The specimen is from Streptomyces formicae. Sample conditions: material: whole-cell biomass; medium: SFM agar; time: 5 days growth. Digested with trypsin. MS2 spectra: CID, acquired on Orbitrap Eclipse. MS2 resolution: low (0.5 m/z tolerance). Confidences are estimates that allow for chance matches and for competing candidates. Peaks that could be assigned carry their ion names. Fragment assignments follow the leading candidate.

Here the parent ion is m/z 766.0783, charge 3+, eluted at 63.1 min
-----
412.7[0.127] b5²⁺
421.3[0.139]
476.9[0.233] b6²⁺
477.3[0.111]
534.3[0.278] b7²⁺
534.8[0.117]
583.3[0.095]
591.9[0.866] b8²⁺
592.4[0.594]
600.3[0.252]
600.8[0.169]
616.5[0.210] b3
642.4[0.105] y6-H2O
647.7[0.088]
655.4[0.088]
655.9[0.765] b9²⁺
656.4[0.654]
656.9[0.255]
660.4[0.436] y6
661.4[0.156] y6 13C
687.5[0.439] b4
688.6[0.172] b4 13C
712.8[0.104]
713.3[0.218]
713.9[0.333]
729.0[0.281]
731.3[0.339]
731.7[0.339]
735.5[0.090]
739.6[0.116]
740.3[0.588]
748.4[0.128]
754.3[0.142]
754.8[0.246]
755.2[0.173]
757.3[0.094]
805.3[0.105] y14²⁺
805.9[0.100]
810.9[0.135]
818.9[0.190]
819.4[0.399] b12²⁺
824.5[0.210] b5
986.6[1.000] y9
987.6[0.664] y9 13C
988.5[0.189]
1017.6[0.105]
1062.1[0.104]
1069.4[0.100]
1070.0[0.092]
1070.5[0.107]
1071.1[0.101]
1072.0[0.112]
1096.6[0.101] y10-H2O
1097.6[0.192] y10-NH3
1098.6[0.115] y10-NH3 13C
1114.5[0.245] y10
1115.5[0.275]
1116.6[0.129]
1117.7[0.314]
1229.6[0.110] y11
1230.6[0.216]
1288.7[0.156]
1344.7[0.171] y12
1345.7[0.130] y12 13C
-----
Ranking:
- (tmtpro)-VLVAHQDDQPNDTGTLIR 0.90
Chemical formula: C92[13C]7H163N27[15N]2O33
Bonds covered: 8 of 17
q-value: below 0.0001
Source protein: Polysaccharide chain length determinant N-terminal domain-containing protein (KY5_0163c, A0A291Q0G5)
Position in protein: 60-77